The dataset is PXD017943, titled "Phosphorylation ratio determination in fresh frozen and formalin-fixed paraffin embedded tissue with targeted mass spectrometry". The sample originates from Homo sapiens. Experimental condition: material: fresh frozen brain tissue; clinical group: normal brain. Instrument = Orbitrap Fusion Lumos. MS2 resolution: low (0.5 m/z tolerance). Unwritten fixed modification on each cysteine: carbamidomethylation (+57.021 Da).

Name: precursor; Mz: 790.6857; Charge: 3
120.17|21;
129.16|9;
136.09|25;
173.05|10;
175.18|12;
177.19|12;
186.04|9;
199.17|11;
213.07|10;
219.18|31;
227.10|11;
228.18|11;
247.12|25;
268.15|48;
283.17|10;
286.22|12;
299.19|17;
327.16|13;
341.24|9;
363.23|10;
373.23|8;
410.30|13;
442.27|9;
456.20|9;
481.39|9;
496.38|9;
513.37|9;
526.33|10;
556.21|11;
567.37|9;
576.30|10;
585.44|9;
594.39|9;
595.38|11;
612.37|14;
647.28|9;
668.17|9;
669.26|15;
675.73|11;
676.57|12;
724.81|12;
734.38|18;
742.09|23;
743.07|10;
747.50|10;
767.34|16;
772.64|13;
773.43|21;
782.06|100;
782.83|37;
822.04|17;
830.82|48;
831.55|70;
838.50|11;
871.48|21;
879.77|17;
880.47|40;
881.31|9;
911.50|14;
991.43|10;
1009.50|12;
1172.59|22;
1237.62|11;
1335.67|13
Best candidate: ATLLNVPDLS[Phospho]DS[Phospho]IHSANASER (prob. 95%)
Formula: C92H154N28O41P2
Calculated mass: 2369.0302 Da
Error: +2.2 ppm
Share of listed intensity explained: 29%
From protein: Tight junction protein 1 (TJP1, Q07157)
Precursor neutral mass: 2369.035 Da
Residues the ladder does not order: L4-N5, D8-I13, A16-E20
Assigned peaks:
y1	175.18
y6	647.28
y7	734.38
y8	871.48
y14 2+	831.55
y15 2+	879.77
y20 3+	767.34
b2	173.05
b3	286.22
b5	513.37
b6	612.37
y3-H2O	373.23
y13-H3PO4 2+	724.81
b3-H2O	268.15
b5-NH3	496.38
b6-H2O	594.39
b6-NH3	595.38
y5 or y10 2+	576.30